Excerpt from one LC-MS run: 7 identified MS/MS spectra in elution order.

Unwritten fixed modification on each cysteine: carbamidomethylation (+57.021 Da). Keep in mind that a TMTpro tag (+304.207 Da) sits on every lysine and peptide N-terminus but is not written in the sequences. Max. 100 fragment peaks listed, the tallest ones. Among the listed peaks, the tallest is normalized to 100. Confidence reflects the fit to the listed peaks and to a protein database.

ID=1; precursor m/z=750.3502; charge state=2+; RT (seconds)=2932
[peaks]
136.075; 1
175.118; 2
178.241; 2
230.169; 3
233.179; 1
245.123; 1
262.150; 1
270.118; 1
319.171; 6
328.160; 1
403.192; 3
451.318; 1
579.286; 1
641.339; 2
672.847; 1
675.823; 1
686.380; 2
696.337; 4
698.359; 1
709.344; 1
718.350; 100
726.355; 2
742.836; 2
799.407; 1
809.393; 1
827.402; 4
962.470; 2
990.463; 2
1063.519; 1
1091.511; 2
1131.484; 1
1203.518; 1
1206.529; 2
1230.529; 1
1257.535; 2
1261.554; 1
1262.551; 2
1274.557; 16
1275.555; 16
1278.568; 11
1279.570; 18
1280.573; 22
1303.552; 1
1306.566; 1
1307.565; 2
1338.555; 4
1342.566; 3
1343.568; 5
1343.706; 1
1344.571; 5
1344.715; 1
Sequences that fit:
* GGCFTYTM[Oxidation]SR, good
Error: -0.7 ppm; Bonds covered: 7 of 9; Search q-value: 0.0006
Ions assigned: imm(Y) at 136.075 | y1 at 175.118 | y2-NH3 at 245.123 | y2 at 262.150 | b3 at 579.286 | a4 at 698.359 | p-CH4SO^2+ at 718.350 | b4 at 726.355 | a5 at 799.407 | b5-H2O at 809.393 | b5 at 827.402 | a6 at 962.470 | b6 at 990.463 | a7 at 1063.519 | b7 at 1091.511 | b9-H2O at 1307.565

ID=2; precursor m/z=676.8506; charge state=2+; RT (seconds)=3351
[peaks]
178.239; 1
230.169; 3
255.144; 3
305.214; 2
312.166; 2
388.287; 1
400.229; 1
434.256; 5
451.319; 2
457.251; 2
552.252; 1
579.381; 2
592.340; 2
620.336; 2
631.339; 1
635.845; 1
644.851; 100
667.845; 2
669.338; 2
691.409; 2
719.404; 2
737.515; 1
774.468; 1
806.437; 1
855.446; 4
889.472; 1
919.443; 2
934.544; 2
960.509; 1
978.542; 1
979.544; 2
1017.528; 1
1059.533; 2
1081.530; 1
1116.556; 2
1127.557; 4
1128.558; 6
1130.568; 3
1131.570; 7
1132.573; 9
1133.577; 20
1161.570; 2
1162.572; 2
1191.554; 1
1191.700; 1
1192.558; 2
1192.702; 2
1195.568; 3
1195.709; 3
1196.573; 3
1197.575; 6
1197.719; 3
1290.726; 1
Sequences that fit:
* EWVSM[Oxidation]AGPR, good
Error: -0.9 ppm; Bonds covered: 6 of 8; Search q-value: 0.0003
Ions assigned: y2-NH3 at 255.144 | whole tag at 305.214 | y3-NH3 at 312.166 | y4 at 400.229 | b1 at 434.256 | a2 at 592.340 | b2 at 620.336 | p-CH4SO^2+ at 644.851 | p-H2O^2+ at 667.845 | a3 at 691.409 | b3 at 719.404 | b4 at 806.437 | y8-CH4SO at 855.446 | b5-CH4SO at 889.472 | y8 at 919.443 | b6-CH4SO at 960.509 | b7-CH4SO at 1017.528 | b7 at 1081.530

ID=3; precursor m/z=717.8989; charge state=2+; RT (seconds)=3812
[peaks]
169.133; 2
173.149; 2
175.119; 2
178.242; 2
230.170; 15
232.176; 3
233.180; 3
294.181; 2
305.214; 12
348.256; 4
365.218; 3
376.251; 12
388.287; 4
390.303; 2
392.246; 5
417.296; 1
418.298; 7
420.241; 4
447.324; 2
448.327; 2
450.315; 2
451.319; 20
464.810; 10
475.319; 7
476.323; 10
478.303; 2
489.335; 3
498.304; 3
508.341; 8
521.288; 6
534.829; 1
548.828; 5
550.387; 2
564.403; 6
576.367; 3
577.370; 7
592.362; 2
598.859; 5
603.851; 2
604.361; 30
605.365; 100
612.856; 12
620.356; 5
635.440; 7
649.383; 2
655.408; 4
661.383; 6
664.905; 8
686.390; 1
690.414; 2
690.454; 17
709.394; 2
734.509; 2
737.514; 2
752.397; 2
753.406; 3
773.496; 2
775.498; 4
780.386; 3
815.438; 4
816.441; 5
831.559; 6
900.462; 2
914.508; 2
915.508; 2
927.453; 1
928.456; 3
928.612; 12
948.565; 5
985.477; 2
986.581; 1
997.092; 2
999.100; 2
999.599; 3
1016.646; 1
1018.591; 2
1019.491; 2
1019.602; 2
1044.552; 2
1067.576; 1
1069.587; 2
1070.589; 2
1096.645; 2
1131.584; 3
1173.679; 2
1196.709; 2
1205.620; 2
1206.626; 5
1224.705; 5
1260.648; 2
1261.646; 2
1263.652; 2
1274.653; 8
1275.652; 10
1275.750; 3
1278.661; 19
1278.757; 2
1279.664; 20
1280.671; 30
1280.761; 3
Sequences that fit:
* SEVCFGK, good
Error: -0.1 ppm; Bonds covered: 6 of 6; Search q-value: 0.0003
Ions assigned: whole tag at 305.214 | b1 at 392.246 | y1 at 451.319 | y2 at 508.341 | b2 at 521.288 | a3 at 592.362 | b3 at 620.356 | y3 at 655.408 | a4 at 752.397 | b4 at 780.386 | y4 at 815.438 | y5 at 914.508 | b5 at 927.453

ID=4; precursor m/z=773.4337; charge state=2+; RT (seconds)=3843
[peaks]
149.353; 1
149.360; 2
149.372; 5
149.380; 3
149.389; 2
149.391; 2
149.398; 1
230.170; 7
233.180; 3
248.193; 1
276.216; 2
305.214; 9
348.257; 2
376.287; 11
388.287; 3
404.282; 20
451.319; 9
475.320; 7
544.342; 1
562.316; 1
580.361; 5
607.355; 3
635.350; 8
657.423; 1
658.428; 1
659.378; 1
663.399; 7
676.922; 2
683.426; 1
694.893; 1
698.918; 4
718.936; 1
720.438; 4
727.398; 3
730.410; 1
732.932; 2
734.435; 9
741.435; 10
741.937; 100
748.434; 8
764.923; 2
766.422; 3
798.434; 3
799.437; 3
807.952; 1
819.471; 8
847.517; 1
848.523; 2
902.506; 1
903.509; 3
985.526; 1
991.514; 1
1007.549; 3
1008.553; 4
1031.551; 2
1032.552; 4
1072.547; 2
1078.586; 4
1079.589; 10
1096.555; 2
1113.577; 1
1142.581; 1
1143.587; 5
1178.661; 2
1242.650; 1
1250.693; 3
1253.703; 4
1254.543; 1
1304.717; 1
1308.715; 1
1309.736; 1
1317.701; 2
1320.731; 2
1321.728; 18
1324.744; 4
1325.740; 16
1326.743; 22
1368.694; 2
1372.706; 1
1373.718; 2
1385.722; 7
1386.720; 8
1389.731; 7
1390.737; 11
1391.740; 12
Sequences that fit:
* VACIAM[Oxidation]EK, firm
Error: -1.5 ppm; Bonds covered: 7 of 7; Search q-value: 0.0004
Ions assigned: whole tag at 305.214 | a1 at 376.287 | b1 at 404.282 | y1 at 451.319 | b2 at 475.320 | y2 at 580.361 | a3 at 607.355 | b3 at 635.350 | y3-CH4SO at 663.399 | a4 at 720.438 | y3 at 727.398 | y4-CH4SO at 734.435 | p-CH4SO^2+ at 741.435 | b4 at 748.434 | p-NH3^2+ at 764.923 | y4 at 798.434 | b5 at 819.471 | y5-CH4SO at 847.517 | b6-CH4SO at 902.506 | y6-CH4SO at 1007.549 | b7-CH4SO at 1031.551 | y7-CH4SO at 1078.586 | y7 at 1142.581

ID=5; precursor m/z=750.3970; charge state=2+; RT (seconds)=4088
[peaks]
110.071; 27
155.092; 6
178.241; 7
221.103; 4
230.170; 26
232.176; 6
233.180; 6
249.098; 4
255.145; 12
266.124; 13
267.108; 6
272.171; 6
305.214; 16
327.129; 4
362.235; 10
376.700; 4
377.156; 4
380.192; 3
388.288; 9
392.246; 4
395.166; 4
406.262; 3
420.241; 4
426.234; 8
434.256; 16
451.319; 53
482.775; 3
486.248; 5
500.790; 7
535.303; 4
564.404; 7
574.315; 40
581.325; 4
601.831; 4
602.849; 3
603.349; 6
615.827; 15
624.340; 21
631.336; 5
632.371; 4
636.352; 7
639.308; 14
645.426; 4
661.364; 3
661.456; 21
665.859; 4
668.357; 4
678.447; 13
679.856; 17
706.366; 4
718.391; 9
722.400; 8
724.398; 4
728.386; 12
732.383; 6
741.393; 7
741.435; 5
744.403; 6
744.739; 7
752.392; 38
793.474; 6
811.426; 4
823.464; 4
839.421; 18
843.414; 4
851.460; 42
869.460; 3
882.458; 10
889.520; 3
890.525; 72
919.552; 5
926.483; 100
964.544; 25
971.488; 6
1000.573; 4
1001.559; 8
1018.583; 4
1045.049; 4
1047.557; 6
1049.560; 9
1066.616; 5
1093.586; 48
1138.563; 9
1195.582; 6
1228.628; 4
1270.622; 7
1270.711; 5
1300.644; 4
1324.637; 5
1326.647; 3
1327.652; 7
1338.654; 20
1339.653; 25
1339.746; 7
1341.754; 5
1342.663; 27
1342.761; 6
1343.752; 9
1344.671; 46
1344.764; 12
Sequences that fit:
* GPDGPWGVGTPR, firm
Error: -3.9 ppm; Bonds covered: 6 of 11; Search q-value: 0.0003
Ions assigned: y2-NH3 at 255.145 | y2 at 272.171 | whole tag at 305.214 | b1 at 362.235 | b3 at 574.315 | b4 at 631.336 | b5 at 728.386 | p-H2O^2+ at 741.393 | y8 at 869.460 | y9 at 926.483 | b7 at 971.488 | y11 at 1138.563 | b10 at 1228.628

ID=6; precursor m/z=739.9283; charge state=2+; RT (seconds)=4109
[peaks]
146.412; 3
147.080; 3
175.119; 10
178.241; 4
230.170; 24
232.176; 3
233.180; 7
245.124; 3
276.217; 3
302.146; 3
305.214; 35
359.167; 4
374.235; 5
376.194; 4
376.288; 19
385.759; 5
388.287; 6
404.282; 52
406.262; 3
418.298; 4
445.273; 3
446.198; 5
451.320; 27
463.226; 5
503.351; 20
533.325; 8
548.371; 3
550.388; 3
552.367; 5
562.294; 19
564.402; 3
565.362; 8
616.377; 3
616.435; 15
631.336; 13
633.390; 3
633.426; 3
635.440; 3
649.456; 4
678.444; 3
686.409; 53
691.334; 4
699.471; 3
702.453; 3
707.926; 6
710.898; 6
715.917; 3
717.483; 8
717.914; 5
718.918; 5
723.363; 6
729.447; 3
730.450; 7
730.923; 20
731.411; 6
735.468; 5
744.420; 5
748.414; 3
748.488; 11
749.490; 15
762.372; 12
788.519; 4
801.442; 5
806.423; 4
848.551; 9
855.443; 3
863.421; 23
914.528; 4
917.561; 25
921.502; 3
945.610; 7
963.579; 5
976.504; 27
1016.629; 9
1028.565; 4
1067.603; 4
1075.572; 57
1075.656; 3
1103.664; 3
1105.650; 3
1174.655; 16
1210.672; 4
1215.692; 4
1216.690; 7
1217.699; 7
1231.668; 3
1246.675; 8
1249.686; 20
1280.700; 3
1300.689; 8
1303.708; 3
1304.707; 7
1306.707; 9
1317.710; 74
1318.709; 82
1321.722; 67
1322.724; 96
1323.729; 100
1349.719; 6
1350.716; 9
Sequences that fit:
* VVLTAEVSGGSR, firm
Error: -0.3 ppm; Bonds covered: 10 of 11; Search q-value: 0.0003
Ions assigned: y1 at 175.119 | y2-NH3 at 245.124 | y3-NH3 at 302.146 | whole tag at 305.214 | y4-NH3 at 359.167 | y4 at 376.194 | a1 at 376.288 | b1 at 404.282 | y5-NH3 at 446.198 | y5 at 463.226 | b2 at 503.351 | y6 at 562.294 | b3 at 616.435 | y7 at 691.334 | b4-H2O at 699.471 | b4 at 717.483 | p-H2O^2+ at 730.923 | p-NH3^2+ at 731.411 | y8 at 762.372 | b5 at 788.519 | y9 at 863.421 | b6 at 917.561 | y10 at 976.504 | b7 at 1016.629 | y11 at 1075.572 | b8 at 1103.664 | b10 at 1217.699

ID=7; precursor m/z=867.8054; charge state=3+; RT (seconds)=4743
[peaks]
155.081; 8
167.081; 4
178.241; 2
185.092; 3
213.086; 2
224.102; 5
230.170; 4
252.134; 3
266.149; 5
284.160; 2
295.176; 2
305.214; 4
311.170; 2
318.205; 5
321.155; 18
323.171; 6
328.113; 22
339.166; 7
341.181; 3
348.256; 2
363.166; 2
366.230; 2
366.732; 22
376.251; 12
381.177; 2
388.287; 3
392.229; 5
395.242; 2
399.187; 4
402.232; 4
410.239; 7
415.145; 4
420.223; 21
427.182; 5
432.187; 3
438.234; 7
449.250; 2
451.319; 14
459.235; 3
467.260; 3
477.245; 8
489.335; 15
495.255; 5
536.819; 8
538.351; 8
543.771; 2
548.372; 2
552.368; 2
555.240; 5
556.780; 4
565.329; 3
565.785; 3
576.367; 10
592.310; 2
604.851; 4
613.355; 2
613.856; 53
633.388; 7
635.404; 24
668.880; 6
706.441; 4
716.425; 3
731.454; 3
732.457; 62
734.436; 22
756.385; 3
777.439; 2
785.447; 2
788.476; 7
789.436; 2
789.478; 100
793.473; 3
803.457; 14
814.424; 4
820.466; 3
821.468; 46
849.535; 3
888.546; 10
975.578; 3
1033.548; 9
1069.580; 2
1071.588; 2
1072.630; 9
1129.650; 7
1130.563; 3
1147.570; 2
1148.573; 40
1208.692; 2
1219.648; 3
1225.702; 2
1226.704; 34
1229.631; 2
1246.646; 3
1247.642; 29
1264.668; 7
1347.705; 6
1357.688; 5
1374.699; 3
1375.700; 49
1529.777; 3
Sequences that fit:
* ALSGTSPDDVQPGPSVGPPSK, firm
Error: +0.0 ppm; Bonds covered: 19 of 20; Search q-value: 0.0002
Ions assigned: internal PG at 155.081 | internal SP-H2O at 167.081 | internal SP at 185.092 | internal PD at 213.086 | internal PGP at 252.134 | internal PSV-H2O at 266.149 | internal PSV at 284.160 | whole tag at 305.214 | y3^2+ at 318.205 | internal PDD at 328.113 | internal PGPS at 339.166 | internal GPSV at 341.181 | a1 at 348.256 | y4^2+ at 366.732 | b1 at 376.251 | y5^2+ at 395.242 | internal SPDD at 415.145 | internal PDDV at 427.182 | internal PGPSV at 438.234 | y1 at 451.319 | b2 at 489.335 | internal PGPSVG at 495.255 | y8^2+ at 536.819 | y2 at 538.351 | a3 at 548.372 | internal PDDVQ at 555.240 | y9^2+ at 565.329 | b3 at 576.367 | y10-H2O^2+ at 604.851 | y10^2+ at 613.856 | b4 at 633.388 | y3 at 635.404 | y11-H2O^2+ at 668.880 | a5 at 706.441 | b5-H2O at 716.425 | y4 at 732.457 | b5 at 734.436 | y5 at 789.478 | a6 at 793.473 | b6-H2O at 803.457 | b6 at 821.468 | y6 at 888.546 | y7 at 975.578 | b8 at 1033.548 | y8 at 1072.630 | y9 at 1129.650 | b9-H2O at 1130.563 | b9 at 1148.573 | y10-H2O at 1208.692 | a10 at 1219.648 | y10 at 1226.704 | b10-H2O at 1229.631 | b10 at 1247.642 | a11 at 1347.705 | b11-H2O at 1357.688 | b11 at 1375.700 | b13 at 1529.777

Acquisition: The sample originates from Homo sapiens. The study asks how threonine and the tRNA t6A-modifying enzyme YRDC support elevated translation in glioblastoma stem cells. Proteomes of patient-derived glioblastoma stem cells grown in control or threonine-altered medium were compared using multiplexed TMTpro labelling. Experimental condition: strain: GSC456; material: glioblastoma stem cells; health: glioblastoma; fraction: 04. The digest was prepared with trypsin. Acquisition: HCD on Orbitrap Fusion Lumos.